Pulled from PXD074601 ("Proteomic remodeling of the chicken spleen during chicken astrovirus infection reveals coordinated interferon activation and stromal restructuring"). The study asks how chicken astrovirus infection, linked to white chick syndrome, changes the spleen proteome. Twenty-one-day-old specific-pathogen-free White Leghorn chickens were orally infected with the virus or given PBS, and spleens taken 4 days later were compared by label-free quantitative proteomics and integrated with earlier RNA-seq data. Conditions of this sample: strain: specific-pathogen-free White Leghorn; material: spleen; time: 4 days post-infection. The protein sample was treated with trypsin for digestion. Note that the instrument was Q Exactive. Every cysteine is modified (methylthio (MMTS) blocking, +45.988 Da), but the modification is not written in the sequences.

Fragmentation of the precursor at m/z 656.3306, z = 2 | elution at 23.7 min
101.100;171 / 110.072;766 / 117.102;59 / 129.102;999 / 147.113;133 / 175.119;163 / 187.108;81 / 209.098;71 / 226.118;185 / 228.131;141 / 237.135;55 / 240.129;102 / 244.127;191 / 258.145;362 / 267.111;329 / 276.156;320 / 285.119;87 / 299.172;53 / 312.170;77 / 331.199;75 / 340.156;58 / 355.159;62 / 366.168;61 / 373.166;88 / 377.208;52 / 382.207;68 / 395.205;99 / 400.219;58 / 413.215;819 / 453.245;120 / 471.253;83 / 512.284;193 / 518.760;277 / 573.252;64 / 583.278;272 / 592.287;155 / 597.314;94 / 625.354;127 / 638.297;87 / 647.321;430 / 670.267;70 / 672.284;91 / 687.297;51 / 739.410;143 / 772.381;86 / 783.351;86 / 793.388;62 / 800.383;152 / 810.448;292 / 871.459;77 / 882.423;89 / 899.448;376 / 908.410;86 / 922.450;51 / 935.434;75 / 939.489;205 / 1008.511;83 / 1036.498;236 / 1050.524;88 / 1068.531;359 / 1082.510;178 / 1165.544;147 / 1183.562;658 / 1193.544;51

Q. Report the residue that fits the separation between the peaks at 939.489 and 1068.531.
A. The interval measures 129.042 and matches glutamate (E), residue mass 129.043.

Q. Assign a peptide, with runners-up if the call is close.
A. KDEEANLVHEK
Estimated probability: 99%

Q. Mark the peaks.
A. y(1)-H2O at 129.102; y(3) at 413.215; immonium H at 110.072; y(10) at 1183.562; prec-H2O++ at 647.321; b(8) at 899.448; y(2)-H2O at 258.145; y(9) at 1068.531; int HE at 267.111; y(2) at 276.156; y(7) at 810.448; b(9)++ at 518.760; b(10)++ at 583.278; b(9) at 1036.498; y(8) at 939.489; y(4) at 512.284; b(2) at 244.127; b(2)-H2O at 226.118; y(10)++ at 592.287; b(7) at 800.383; b(10) at 1165.544; y(6) at 739.410; y(1) at 147.113; y(3)-H2O at 395.205; b(8)-NH3 at 882.423; y(9)-H2O at 1050.524; b(7)-NH3 at 783.351; a(7) at 772.381; a(9) at 1008.511; a(8) at 871.459; b(6)-NH3 at 670.267; b(5) at 573.252; b(3)-H2O at 355.159; int VH at 237.135; int ANL at 299.172; b(6) at 687.297